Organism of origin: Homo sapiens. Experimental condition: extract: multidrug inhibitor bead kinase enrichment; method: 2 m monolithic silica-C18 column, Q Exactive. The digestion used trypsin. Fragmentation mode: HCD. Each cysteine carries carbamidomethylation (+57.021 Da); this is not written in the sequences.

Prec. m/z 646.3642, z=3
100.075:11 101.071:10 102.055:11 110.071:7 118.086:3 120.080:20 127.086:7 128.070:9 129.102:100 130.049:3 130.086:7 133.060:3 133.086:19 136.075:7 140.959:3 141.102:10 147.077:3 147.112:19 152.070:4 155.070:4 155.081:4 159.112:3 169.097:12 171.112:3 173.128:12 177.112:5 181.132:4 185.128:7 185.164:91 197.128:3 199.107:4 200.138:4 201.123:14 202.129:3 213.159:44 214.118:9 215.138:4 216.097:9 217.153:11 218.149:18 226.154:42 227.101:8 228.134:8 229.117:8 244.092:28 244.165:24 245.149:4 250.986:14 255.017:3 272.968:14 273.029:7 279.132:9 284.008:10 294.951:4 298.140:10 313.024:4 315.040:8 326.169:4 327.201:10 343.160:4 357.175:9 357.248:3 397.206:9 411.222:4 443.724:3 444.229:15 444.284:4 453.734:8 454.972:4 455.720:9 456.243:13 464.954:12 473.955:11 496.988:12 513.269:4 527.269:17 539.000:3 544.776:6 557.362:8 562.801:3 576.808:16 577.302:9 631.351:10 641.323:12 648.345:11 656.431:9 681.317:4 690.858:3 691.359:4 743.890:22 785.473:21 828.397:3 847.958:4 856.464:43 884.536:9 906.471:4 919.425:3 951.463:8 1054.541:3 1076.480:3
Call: PKPKPGDGEFVEVISLPK, 99%
Modifications: none
Chemical formula: C90H145N21O26
Error: +2.0 ppm
Share of listed intensity explained: 37%
Cleavages seen: 11 of 17
Protein: ADP-sugar pyrophosphatase (NUDT5, Q9UKK9)
Measured neutral mass: 1936.071 Da
Order taken from the database: P1-K2, P3-K4, P5-E9
Peak assignments:
* 129.10 = y1-H2O
* 856.46 = y16^2
* 226.15 = b2
* 244.17 = y2
* 743.89 = y14^2
* 785.47 = y7
* 120.08 = imm(F)
* 147.11 = y1
* 527.27 = b10^2
* 576.81 = b11^2
* 641.32 = b12^2
* 102.06 = imm(E)
* 656.43 = y6
* 884.54 = y8
* 453.73 = b9^2
* 557.36 = y5
* 130.09 = y1-NH3
* 906.47 = b9
* 691.36 = b13^2 isotope
* 444.28 = y4
* 357.25 = y3
* 690.86 = b13^2